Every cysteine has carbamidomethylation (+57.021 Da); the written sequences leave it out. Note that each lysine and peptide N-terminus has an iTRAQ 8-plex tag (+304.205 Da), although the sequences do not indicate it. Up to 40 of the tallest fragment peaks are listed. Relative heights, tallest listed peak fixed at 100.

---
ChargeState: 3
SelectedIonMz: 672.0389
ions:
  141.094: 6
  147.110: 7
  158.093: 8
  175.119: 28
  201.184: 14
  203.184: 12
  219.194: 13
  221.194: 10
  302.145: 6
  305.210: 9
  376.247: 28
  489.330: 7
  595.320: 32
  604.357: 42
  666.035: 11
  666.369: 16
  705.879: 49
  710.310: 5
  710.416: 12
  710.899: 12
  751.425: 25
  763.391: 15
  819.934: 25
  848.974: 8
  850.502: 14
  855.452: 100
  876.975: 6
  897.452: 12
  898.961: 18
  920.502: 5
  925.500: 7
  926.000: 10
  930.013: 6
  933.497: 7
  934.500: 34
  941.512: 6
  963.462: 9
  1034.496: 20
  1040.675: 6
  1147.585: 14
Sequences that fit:
* AIDFVLANRDYLGSR | 99%
PTMs: only the fixed ones
Matched intensity: 55%
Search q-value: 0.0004
Organism: Phaeodactylum tricornutum
Fragment ions: 175.119 [y1], 595.320 [y5], 705.879 [y12(2+)], 763.391 [y13(2+)], 819.934 [y14(2+)], 376.247 [b1], 489.330 [b2], 604.357 [b3], 751.425 [b4], 850.502 [b5], 876.975 [b13(2+)], 920.502 [b14(2+)], 158.093 [y1-17], 302.145 [y3-17], 963.462 [y8-17], 1034.496 [y9-17], 1147.585 [y10-17], 666.035 [p-18(3+)], 666.369 [p-17(3+)], 305.210 [cleaved tag]

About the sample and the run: Sample origin: Phaeodactylum tricornutum. The sample: material: cells. The protein sample was treated with trypsin for digestion. Mass spectrometer: LTQ Orbitrap Velos.